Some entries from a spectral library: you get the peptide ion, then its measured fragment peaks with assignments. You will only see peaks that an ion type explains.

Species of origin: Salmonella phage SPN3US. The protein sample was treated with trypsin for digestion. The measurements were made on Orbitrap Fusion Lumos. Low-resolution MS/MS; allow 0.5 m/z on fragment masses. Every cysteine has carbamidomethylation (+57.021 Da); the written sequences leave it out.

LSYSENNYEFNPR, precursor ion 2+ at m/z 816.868
• 120.11 [29] = F immonium
• 136.03 [100] = Y immonium
• 173.12 [18] = a2
• 175.09 [13] = y1
• 183.04 [6] = b2-H2O
• 201.09 [28] = b2
• 255.16 [9] = y2-NH3
• 272.15 [51] = y2
• 346.15 [12] = b3-H2O
• 369.12 [8] = y3-NH3
• 386.17 [25] = y3
• 451.19 [5] = b4
• 533.24 [33] = y4
• 534.27 [16] = y4 13C
• 644.20 [8] = y5-H2O
• 662.22 [30] = y5
• 825.34 [25] = y6
• 939.31 [21] = y7
• 1053.36 [21] = y8
• 1269.39 [8] = y10
Assignment confidence: 99%

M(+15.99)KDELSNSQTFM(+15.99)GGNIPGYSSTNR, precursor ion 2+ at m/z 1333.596
• 175.20 [8] = y1
• 276.07 [8] = b2
• 289.21 [5] = y2
• 390.30 [2] = y3
• 391.21 [10] = b3
• 477.31 [10] = y4
• 478.13 [3] = y4 13C
• 547.24 [3] = y5-NH3
• 564.30 [10] = y5
• 702.25 [2] = b6-H2O
• 727.30 [4] = y6
• 784.34 [5] = y7
• 834.36 [15] = b7
• 864.29 [11] = y8-NH3 or y16-H2O++
• 881.32 [100] = y8
• 882.27 [18] = y8 13C
• 921.40 [3] = b8
• 994.41 [8] = y9
• 1049.41 [4] = b9
• 1108.52 [3] = y10
• 1165.55 [3] = y11
• 1222.51 [6] = y12
• 1269.58 [18] = a11
• 1297.49 [4] = b11
Assignment confidence: 99%

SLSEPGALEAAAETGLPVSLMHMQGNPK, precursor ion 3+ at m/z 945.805
• 109.96 [16] = H immonium
• 173.08 [100] = a2
• 201.08 [83] = b2
• 226.14 [61] = y2-H2O
• 244.14 [44] = y2
• 270.17 [41] = b3-H2O
• 288.12 [23] = b3
• 341.17 [22] = y3-NH3
• 358.17 [15] = y3
• 399.18 [30] = b4-H2O
• 415.20 [22] = y4
• 417.21 [15] = b4
• 528.25 [13] = y9++
• 543.26 [33] = y5
• 669.95 [30] = y12++
• 674.30 [17] = y6
• 805.87 [14] = y15++
• 811.30 [33] = y7
• 812.33 [19] = y7 13C
• 942.43 [20] = y8
• 1142.43 [18] = y10
• 1211.22 [14] = b24++
• 1338.54 [24] = y12
Assignment confidence: 99%

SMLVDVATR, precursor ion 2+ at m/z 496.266
• 158.14 [3] = y1-NH3
• 175.16 [13] = y1
• 191.18 [71] = a2
• 219.12 [70] = b2
• 259.18 [7] = y2-NH3
• 276.15 [6] = y2
• 330.17 [5] = y3-NH3
• 332.21 [28] = b3
• 347.26 [14] = y3
• 446.47 [68] = y4
• 487.45 [17] = precursor-H2O++
• 544.32 [3] = y5-NH3
• 561.28 [100] = y5
• 562.22 [5] = y5 13C
• 660.32 [93] = y6
• 661.25 [5] = y6 13C
• 773.39 [88] = y7
• 774.46 [5] = y7 13C
Assignment confidence: 99%